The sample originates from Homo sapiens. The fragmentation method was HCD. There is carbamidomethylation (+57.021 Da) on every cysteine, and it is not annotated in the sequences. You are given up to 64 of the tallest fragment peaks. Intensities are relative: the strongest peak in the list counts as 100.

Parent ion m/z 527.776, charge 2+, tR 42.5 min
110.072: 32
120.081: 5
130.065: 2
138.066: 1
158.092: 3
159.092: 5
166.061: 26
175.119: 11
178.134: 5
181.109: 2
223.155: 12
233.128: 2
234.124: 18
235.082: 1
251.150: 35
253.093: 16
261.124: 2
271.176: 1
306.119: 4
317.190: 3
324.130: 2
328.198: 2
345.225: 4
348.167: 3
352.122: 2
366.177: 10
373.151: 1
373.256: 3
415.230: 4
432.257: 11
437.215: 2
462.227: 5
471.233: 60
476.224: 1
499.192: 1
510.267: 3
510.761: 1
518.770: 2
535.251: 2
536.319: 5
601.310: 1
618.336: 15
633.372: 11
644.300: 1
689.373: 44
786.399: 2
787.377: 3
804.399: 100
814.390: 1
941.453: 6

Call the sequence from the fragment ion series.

With m/z 527.776 and charge 2+, the precursor has a neutral mass of 1053.537 Da.

Series: y; read from: C-terminus; start: water plus a proton (19.018):
y1 175.119: +156.101 = R
y3 345.225: +170.106 = a gap, perhaps A + V, or G + L/I
y4 432.257: +87.032 = S
y5 618.336: +186.079 = W
y6 689.373: +71.037 = A
y7 804.399: +115.026 = D
y8 941.453: +137.054 = H
Delta (MH+ - last y): 113.09 = L/I

b ladder (N-terminus first), start = proton (1.007):
b2 251.150: +250.143 = a gap, perhaps H + L/I
b3 366.177: +115.027 = D
b4 437.215: +71.038 = A

That gives LHDAWS<gap 170.106>R; these steps do not settle the rest. L stands for leucine or isoleucine, which have the same mass.

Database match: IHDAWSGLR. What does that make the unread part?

170.106: GL, 170.106 by calculation
Calculated mass 1053.536 Da; observed 1053.537 Da.

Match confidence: 99%
Matched peaks:
m/z 804.399: y7
m/z 471.233: y8^2
m/z 689.373: y6
m/z 251.150: b2
m/z 110.072: immonium H
m/z 253.093: int(HD)
m/z 618.336: y5
m/z 223.155: a2
m/z 175.119: y1
m/z 432.257: y4
m/z 366.177: b3
m/z 941.453: y8
m/z 159.092: immonium W
m/z 462.227: y8-18^2
m/z 415.230: y4-17
m/z 345.225: y3
m/z 158.092: y1-17
m/z 348.167: b3-18
m/z 787.377: y7-17
m/z 324.130: int(HDA)
m/z 437.215: b4
m/z 518.770: precursor-18^2
m/z 328.198: y3-17
m/z 271.176: y2-17
m/z 601.310: y5-17
m/z 373.151: int(DAW)
Looks chimeric with: EKDRDPEAQFEMPYVVR/4 at m/z 528.01, with y3 373.256, y4 536.319, y5 633.372, b5 644.300